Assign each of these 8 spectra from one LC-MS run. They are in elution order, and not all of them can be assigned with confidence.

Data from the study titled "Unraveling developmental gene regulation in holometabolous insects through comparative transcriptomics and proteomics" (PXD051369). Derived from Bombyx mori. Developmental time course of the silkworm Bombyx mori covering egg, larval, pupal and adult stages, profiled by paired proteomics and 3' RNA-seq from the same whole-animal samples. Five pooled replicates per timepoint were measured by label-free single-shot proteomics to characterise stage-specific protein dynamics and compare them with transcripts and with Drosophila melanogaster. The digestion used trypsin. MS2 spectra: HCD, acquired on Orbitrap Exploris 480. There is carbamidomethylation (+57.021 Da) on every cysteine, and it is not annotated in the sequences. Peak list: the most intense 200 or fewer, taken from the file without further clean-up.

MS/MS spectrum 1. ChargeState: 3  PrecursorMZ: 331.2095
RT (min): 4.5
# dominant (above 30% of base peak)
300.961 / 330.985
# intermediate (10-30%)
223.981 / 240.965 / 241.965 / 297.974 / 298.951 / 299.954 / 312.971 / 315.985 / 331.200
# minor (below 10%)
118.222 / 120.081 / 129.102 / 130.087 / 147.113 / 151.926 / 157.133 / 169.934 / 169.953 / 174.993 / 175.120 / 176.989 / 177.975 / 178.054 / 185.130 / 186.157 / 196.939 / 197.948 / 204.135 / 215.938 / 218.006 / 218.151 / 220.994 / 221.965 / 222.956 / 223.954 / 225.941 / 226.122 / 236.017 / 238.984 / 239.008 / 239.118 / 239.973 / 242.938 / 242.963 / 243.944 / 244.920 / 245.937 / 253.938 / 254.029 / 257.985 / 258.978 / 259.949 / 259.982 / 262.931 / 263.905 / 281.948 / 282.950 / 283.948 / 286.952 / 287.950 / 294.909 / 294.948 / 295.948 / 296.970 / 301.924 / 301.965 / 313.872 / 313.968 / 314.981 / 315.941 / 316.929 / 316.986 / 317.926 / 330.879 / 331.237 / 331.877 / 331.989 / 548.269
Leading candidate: none found

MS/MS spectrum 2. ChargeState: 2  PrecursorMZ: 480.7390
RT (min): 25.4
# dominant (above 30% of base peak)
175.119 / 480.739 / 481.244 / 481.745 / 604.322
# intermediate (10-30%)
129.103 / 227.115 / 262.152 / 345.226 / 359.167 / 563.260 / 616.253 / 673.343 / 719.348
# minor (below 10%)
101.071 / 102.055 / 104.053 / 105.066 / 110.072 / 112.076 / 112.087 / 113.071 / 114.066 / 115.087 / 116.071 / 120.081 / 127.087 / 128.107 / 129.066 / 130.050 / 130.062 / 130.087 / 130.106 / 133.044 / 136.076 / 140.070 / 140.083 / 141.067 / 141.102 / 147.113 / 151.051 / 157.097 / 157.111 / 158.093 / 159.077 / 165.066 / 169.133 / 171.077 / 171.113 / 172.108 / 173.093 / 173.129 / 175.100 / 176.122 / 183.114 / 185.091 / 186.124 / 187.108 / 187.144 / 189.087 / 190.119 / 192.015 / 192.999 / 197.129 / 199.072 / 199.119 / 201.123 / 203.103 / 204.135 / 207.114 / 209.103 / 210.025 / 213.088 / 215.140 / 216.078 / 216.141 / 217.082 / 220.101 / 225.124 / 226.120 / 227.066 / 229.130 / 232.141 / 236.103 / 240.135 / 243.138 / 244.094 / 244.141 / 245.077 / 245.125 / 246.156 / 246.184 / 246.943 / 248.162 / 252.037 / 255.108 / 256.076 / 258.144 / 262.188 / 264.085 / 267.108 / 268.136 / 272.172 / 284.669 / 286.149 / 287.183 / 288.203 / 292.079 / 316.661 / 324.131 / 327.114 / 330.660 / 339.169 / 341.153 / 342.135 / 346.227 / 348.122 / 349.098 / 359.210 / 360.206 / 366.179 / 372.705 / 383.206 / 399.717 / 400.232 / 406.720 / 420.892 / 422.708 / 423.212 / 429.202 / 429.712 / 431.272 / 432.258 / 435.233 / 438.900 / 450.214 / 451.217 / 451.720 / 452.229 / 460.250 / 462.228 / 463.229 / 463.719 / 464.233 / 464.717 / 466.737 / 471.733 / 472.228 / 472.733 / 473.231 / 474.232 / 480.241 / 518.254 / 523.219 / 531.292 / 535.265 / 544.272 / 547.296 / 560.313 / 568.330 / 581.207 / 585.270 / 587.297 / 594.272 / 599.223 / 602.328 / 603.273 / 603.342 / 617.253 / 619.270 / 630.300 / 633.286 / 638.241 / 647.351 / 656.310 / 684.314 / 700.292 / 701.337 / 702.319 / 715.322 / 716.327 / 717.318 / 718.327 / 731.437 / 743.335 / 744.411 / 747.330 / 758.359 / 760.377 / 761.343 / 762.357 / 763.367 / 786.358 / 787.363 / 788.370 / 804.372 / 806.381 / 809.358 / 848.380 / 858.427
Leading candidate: ESPSQSGLR, favoured
Labelled peaks:
y1 175.119
y2 288.203
y3 345.226
y4 432.258
y5 560.313
y6 647.351
y7 744.411
y7++ 372.705
b6 616.253
b8 786.358
y1-NH3 158.093
b2-H2O 199.072
b6-NH3 599.223
a1 102.055
a2 189.087
parent-H2O++ 471.733
parent-NH3++ 472.228
parent++ 480.739
imm(Q) 101.071
imm(R-NH3) 112.087
y1 M+1 176.122
y3 M+1 346.227
parent-NH3++ M+1 472.733
parent-NH3++ M+2 473.231
parent++ M+1 481.244
b6 M+1 617.253
b8 M+1 787.363

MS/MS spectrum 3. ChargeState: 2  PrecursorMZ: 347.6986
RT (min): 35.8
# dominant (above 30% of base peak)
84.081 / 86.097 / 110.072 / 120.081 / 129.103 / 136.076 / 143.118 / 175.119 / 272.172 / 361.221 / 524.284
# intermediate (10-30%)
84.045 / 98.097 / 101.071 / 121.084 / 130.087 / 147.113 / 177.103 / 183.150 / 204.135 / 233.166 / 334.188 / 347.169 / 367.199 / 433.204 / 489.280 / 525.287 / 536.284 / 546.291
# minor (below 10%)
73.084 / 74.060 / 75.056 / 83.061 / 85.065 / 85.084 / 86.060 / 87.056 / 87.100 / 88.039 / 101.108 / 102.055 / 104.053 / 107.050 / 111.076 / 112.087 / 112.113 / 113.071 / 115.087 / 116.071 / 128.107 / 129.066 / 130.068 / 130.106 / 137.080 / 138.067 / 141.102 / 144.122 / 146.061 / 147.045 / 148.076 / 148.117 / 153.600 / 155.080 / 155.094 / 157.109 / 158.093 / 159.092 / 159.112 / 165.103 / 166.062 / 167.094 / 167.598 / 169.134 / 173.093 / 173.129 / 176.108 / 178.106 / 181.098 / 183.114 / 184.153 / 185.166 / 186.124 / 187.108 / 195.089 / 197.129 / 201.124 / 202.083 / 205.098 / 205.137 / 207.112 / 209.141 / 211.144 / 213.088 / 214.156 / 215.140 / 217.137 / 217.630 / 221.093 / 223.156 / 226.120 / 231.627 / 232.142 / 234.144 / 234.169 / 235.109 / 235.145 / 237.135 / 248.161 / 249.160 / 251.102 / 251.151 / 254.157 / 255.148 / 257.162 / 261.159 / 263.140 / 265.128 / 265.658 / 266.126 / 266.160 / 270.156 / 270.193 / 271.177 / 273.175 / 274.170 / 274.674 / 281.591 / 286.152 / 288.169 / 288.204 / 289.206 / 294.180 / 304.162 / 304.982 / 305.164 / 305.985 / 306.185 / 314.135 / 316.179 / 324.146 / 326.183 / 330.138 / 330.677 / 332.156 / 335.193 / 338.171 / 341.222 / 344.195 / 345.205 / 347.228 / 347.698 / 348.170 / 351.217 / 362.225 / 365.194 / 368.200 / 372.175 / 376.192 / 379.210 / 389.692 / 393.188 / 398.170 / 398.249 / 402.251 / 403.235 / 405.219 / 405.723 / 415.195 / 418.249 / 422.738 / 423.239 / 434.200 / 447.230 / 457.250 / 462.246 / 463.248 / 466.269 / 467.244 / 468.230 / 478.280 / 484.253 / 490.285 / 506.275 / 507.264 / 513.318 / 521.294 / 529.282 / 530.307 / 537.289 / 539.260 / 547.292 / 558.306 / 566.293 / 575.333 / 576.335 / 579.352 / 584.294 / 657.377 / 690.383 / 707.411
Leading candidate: no reliable match

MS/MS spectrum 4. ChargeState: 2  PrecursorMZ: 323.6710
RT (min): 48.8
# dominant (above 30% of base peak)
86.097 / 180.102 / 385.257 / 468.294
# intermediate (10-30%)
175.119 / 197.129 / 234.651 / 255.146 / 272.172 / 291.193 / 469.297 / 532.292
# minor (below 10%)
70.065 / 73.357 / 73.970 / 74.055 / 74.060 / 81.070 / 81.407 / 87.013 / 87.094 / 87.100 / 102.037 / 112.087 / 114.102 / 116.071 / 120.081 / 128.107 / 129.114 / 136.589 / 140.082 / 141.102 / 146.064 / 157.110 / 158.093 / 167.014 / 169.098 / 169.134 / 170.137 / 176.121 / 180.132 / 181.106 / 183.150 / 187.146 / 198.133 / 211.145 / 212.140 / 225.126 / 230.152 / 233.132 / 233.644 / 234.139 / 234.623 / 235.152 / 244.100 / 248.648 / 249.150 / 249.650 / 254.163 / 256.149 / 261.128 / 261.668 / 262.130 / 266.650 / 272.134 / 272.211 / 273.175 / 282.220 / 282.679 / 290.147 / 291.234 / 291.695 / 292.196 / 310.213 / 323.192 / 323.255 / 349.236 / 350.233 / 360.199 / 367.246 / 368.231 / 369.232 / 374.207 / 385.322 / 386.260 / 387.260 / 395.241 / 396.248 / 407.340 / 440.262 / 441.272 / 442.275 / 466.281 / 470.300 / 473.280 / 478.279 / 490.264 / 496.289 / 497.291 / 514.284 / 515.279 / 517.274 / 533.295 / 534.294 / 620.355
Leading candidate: no peptide assigned

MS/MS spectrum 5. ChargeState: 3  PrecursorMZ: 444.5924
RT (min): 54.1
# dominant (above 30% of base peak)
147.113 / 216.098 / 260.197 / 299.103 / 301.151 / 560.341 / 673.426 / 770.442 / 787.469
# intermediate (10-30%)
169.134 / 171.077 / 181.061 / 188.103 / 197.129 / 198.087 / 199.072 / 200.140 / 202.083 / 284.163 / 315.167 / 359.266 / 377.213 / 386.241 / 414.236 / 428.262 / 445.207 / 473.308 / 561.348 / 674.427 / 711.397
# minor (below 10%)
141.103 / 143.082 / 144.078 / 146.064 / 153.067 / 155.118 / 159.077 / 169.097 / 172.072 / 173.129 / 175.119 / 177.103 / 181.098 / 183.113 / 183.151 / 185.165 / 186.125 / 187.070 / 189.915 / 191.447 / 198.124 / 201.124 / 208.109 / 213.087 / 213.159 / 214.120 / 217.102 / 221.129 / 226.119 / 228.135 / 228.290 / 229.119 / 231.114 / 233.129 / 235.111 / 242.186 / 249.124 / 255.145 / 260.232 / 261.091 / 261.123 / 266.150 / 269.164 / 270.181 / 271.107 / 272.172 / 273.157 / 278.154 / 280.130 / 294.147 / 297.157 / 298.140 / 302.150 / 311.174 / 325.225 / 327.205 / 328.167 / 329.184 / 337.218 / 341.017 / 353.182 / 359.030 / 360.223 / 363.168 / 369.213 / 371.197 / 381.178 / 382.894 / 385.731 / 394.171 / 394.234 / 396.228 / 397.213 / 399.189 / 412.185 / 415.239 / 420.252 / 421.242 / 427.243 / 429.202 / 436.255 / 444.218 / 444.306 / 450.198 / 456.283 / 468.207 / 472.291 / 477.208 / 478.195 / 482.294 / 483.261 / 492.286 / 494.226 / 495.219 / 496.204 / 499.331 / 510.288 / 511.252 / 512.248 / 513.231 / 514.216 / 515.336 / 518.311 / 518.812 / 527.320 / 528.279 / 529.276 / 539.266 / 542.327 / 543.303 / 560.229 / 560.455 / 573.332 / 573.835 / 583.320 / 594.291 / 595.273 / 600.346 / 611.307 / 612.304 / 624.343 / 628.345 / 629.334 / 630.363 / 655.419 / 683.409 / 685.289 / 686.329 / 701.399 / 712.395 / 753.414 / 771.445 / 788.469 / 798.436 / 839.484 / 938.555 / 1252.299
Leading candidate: APQPVKPWPGVR, favoured
Labelled peaks:
y1 175.119
y4 428.262
y6 711.397
y7 839.484
y7++ 420.252
y8 938.555
y9++ 518.311
b2 169.097
b3 297.157
b3-NH3 280.130
b7-NH3 701.399
b9-H2O++ 492.286
a2 141.103
a3 269.164
y9++ M+1 518.812
y6 M+1 712.395

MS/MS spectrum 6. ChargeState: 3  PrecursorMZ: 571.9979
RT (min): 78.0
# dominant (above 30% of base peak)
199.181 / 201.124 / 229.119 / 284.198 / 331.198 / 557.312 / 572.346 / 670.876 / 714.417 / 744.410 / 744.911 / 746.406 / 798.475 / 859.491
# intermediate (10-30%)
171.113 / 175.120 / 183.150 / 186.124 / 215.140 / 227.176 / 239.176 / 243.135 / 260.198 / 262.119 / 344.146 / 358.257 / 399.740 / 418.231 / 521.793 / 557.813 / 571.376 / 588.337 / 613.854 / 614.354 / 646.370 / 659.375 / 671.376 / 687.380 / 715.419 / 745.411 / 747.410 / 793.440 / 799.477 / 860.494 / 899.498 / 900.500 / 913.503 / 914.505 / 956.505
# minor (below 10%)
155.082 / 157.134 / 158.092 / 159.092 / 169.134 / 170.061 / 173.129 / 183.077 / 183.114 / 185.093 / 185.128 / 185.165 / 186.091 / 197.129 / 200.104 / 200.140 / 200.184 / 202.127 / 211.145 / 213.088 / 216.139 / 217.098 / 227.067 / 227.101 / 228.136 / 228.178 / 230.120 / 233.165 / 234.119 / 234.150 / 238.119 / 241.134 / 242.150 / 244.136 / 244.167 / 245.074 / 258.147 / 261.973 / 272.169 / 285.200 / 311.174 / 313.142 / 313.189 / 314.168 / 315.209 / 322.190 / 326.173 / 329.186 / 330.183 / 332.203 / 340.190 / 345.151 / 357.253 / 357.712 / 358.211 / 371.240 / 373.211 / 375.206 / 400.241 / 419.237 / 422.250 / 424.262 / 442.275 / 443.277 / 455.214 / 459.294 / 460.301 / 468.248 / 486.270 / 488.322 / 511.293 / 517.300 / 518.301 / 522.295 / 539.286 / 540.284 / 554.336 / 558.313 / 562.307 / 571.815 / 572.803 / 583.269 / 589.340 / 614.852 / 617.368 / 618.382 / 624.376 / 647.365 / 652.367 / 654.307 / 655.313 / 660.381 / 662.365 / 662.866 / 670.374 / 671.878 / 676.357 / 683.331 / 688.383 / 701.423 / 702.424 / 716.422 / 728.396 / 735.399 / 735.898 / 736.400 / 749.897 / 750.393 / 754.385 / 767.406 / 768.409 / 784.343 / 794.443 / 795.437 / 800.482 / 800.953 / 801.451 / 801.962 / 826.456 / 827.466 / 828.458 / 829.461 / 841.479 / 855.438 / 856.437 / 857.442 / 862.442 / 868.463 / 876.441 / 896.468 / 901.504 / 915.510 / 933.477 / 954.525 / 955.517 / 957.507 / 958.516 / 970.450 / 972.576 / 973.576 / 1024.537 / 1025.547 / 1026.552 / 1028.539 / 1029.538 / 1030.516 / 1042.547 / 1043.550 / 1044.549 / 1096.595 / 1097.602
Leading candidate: LIFNIAAQRPGSVTAR, secure
Molecular formula: C76H128N24O21
Labelled peaks:
y1 175.120
y7 687.380
y9++ 486.270
y10++ 521.793
y11++ 557.312
y12++ 613.854
y13++ 670.876
y14++ 744.410
y15++ 800.953
b2 227.176
y1-NH3 158.092
y8-NH3 826.456
y10-NH3 1025.547
y11-NH3 1096.595
y13-NH3++ 662.365
y14-H2O++ 735.399
y14-NH3++ 735.898
a2 199.181
int(IFN) 375.206
a2 M+1 200.184
b2 M+1 228.178
y10++ M+1 522.295
y11++ M+1 557.813
y11++ M+2 558.313
y12++ M+1 614.354
y12++ M+2 614.852
y13-NH3++ M+1 662.866
y13++ M+1 671.376
y13++ M+2 671.878
y7 M+1 688.383
y14-NH3++ M+1 736.400
y14++ M+1 744.911
y14++ M+2 745.411
y15++ M+1 801.451
y8-NH3 M+1 827.466
y10-NH3 M+1 1026.552
y11-NH3 M+1 1097.602
Probably mixed in: VEDPLEQALK, charge 2, m/z 571.31; its peaks: b2 229.119, y2 260.198, b3 344.146, y4 459.294, y5 588.337, b6 683.331, y6 701.423, y7 798.475, y8 913.503, y9 1042.547

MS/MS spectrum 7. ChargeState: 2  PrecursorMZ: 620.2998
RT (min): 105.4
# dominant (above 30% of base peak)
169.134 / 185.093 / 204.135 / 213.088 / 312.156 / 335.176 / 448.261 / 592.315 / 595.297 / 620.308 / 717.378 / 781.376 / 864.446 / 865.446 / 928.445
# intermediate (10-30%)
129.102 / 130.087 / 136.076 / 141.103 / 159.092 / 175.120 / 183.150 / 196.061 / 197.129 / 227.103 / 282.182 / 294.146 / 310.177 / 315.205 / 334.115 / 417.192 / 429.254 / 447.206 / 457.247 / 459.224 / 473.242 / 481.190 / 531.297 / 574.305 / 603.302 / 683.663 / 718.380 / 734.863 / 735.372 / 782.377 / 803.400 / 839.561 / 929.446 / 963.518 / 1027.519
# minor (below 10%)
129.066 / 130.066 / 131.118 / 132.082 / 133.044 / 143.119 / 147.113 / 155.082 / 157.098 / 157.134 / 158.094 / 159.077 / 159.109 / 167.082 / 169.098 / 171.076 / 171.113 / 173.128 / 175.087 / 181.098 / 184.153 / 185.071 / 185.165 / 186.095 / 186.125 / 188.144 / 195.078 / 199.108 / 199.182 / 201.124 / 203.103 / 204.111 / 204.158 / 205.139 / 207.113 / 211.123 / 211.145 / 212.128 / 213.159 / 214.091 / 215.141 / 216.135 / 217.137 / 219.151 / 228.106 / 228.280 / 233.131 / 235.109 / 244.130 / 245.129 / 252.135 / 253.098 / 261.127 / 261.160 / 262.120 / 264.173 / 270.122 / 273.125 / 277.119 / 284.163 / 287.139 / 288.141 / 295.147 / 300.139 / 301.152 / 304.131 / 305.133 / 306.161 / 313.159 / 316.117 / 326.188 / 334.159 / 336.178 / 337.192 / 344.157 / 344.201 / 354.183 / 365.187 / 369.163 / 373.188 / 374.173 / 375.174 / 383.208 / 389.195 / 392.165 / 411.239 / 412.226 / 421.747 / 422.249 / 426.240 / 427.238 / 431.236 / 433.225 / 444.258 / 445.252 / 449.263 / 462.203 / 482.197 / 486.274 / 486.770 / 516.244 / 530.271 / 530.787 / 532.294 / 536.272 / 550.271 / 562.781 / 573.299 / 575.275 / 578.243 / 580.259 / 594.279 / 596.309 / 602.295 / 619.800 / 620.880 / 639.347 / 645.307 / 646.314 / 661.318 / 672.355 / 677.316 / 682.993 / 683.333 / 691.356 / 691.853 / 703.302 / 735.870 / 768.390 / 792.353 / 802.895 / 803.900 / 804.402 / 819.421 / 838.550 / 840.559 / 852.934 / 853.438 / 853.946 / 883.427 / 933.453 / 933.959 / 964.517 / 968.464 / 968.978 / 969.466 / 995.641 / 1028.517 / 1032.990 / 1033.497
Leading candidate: unassigned

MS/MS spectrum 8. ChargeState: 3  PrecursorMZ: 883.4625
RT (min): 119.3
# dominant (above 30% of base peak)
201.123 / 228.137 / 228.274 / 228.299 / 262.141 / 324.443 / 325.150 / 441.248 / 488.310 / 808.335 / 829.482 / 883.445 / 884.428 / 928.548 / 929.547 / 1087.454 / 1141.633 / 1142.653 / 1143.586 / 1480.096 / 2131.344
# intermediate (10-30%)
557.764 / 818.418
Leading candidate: unknown